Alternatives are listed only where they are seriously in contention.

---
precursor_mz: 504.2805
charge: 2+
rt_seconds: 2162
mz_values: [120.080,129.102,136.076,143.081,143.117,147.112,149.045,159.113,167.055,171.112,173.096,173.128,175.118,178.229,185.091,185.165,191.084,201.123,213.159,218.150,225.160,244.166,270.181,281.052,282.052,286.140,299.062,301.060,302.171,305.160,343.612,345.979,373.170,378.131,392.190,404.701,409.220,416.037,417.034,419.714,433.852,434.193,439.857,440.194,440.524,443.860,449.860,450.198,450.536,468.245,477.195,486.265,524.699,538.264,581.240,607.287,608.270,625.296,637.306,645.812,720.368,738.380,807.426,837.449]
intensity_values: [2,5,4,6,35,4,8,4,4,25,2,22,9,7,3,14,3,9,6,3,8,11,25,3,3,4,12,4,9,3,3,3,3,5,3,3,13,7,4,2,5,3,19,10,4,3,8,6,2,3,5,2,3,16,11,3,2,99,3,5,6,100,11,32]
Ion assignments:
y1 175.118
y3 409.220
y4 538.264
y5 625.296
y6 738.380
y7 837.449
b2 171.112
b3 270.181
y2-NH3 305.160
y3-NH3 392.190
y5-H2O 607.287
y5-NH3 608.270
y6-H2O 720.368
a2 143.117
int(LS-CO) 173.128
int(LV-CO) 185.165
int(LS) 201.123
int(LV) 213.159
Imm-F 120.080
ID: GLVLSESFR
Match probability: 99%
PTMs: none
Theoretical neutral mass: 1006.5447 Da
Precursor error: +1.7 ppm
Matched intensity: 64%
Bonds covered: 6 of 8
Precursor neutral mass: 1006.546 Da
Order taken from the database: G1-L2, S7-F8

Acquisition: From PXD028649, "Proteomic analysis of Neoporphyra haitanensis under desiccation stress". The sample was taken from Pyropia haitanensis. Recorded for this sample: material: thalli; treatment: desiccation to 5% relative water content. Protein digestion was performed with trypsin. Instrument = Orbitrap Fusion Lumos; fragmentation = HCD.